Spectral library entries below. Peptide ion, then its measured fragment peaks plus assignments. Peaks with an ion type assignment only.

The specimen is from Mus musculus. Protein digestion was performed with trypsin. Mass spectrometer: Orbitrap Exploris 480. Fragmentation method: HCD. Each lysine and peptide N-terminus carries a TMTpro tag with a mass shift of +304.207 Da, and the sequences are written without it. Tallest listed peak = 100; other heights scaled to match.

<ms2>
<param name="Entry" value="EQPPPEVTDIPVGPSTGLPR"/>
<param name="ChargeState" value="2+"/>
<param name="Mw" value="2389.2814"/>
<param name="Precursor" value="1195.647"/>
<m_z>175.118 272.170 305.213 324.153 406.260 434.255 534.318 562.313 639.295 659.365 727.404 784.426 866.463 980.548 1093.631 1094.633 1208.658 1209.660 1309.706 1310.710 1408.774 1409.775 1634.871 1731.919 1828.975</m_z>
<I>8.12 8.04 12.94 6.25 20.42 70.69 27.68 100.00 10.22 15.41 6.25 11.32 7.60 54.10 68.76 86.25 7.40 9.39 9.25 13.00 12.30 16.59 15.12 12.58 17.60</I>
<label>"y1" "y2" "cleaved tag" "PPE internal" "a1" "b1" "a2" "b2" "PPEVTD internal" "b3" "y7" "y8" "y17++" "y10" "y11" "y11 isotope" "y12" "y12 isotope" "y13" "y13 isotope" "y14" "y14 isotope" "y16" "y17" "y18"</label>
</ms2>
How sure: 99%

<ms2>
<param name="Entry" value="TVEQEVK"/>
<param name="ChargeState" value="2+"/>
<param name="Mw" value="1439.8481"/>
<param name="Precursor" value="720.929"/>
<m_z>305.213 378.266 406.260 451.318 477.334 505.328 550.385 606.375 634.370 679.428 762.429 790.458 807.485 863.476 891.471 936.529 962.546 990.538 1035.598</m_z>
<I>37.99 11.24 79.86 90.28 12.12 45.65 61.57 11.18 71.25 30.42 52.31 14.35 37.08 21.41 100.00 39.68 15.44 57.04 25.69</I>
<label>"cleaved tag" "a1" "b1" "y1" "a2" "b2" "y2" "a3" "b3" "y3" "b4" "y4-NH3" "y4" "a5" "b5" "y5" "a6" "b6" "y6"</label>
</ms2>
How sure: 99%

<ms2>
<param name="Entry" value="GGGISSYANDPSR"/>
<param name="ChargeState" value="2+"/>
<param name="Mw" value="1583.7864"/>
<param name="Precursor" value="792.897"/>
<m_z>136.075 175.118 305.212 341.192 342.176 359.202 362.234 419.256 476.276 561.365 589.361 676.391 763.425 898.491 926.486 997.523 1111.569 1226.591</m_z>
<I>2.49 13.57 4.61 5.69 7.31 100.00 3.78 3.13 3.96 4.05 4.22 3.59 4.54 2.37 3.27 2.48 2.33 10.08</I>
<label>"imm(Y)" "y1" "cleaved tag" "y3-H2O" "y3-NH3" "y3" "b1" "b2" "b3" "a4" "b4" "b5" "b6" "a7" "b7" "b8" "b9" "b10"</label>
</ms2>
How sure: 99%

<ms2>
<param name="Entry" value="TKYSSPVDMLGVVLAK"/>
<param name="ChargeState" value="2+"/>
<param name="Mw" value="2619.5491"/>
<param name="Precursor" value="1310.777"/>
<m_z>305.212 406.260 451.318 522.355 635.438 734.507 743.921 809.440 838.561 865.982 890.596 894.493 944.027 973.630 993.560 1001.624 1003.681 1088.656 1134.720 1147.692 1157.676 1175.687 1371.812 1445.866 1486.835 1617.875 1730.956 1787.980 1887.047 1986.114</m_z>
<I>30.58 14.23 100.00 78.59 83.92 51.36 48.99 25.75 32.14 27.14 43.64 71.46 41.18 14.26 18.14 36.61 16.44 35.38 24.64 18.28 17.12 52.46 21.08 22.24 67.54 24.95 27.21 23.35 27.14 22.93</I>
<label>"cleaved tag" "b1" "y1" "y2" "y3" "y4" "b8++" "b9++" "b2" "b10++" "y6" "b11++" "b12++" "a3" "b13++" "b3" "y7" "b4" "y8" "a5" "b5-H2O" "b5" "b7" "y11" "b8" "b9" "b10" "b11" "b12" "b13"</label>
</ms2>
How sure: 99%